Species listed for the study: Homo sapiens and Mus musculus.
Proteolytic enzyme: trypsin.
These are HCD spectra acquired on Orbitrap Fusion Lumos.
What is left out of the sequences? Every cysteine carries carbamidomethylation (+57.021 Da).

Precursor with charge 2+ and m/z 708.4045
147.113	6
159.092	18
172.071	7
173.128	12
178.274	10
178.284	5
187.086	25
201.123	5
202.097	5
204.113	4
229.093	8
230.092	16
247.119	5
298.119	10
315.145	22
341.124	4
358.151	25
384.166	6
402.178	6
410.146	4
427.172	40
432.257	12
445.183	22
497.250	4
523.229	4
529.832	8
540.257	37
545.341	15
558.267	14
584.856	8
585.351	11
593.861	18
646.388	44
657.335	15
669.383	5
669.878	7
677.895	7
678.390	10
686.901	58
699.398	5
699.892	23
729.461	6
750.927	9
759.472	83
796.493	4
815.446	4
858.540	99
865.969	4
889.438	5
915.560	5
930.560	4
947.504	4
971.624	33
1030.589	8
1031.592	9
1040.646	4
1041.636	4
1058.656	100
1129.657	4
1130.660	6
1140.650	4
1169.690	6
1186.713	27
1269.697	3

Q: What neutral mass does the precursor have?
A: 1414.794 Da = 2 × (m/z − 1.00728).

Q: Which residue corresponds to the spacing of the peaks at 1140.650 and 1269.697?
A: The observed gap, 129.047, agrees with the residue mass of glutamate (E), 129.043.

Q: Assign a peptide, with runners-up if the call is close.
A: [Carbamyl]-WQSLVLTIREK - fairly high, 90%

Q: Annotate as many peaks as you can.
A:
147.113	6 [y1]
159.092	18 [Imm-W]
172.071	7 [none]
173.128	12 [int SL-CO]
178.274	10 [none]
178.284	5 [none]
187.086	25 [none]
201.123	5 [int SL]
202.097	5 [a1]
204.113	4 [none]
229.093	8 [none]
230.092	16 [b1]
247.119	5 [none]
298.119	10 [none]
315.145	22 [none]
341.124	4 [b2-NH3]
358.151	25 [b2]
384.166	6 [none]
402.178	6 [none]
410.146	4 [none]
427.172	40 [b3-H2O]
432.257	12 [y3]
445.183	22 [b3]
497.250	4 [none]
523.229	4 [none]
529.832	8 [y9++]
540.257	37 [b4-H2O]
545.341	15 [y4]
558.267	14 [b4]
584.856	8 [y10-H2O++]
585.351	11 [y10-NH3++]
593.861	18 [y10++]
646.388	44 [y5]
657.335	15 [b5]
669.383	5 [none]
669.878	7 [none]
677.895	7 [none]
678.390	10 [none]
686.901	58 [none]
699.398	5 [p-H2O++]
699.892	23 [p-NH3++]
729.461	6 [none]
750.927	9 [none]
759.472	83 [y6]
796.493	4 [none]
815.446	4 [none]
858.540	99 [y7]
865.969	4 [none]
889.438	5 [none]
915.560	5 [none]
930.560	4 [none]
947.504	4 [none]
971.624	33 [y8]
1030.589	8 [none]
1031.592	9 [none]
1040.646	4 [y9-H2O]
1041.636	4 [y9-NH3]
1058.656	100 [y9]
1129.657	4 [none]
1130.660	6 [none]
1140.650	4 [b9]
1169.690	6 [y10-NH3]
1186.713	27 [y10]
1269.697	3 [b10]

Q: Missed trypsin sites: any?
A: No cut occurred after R9, so the count is 1.

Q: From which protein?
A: CDK5 regulatory subunit-associated protein 3 (CDK5RAP3, Q96JB5, Homo sapiens), residues 30 to 40 (not unique: other genes encoding it, 1).

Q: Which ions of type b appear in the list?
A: b1, b2, b3, b4, b5, b9 and b10.

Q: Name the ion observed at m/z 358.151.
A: m/z 358.151 corresponds to b2, i.e. the first 2 residues (WQ), charge 1+.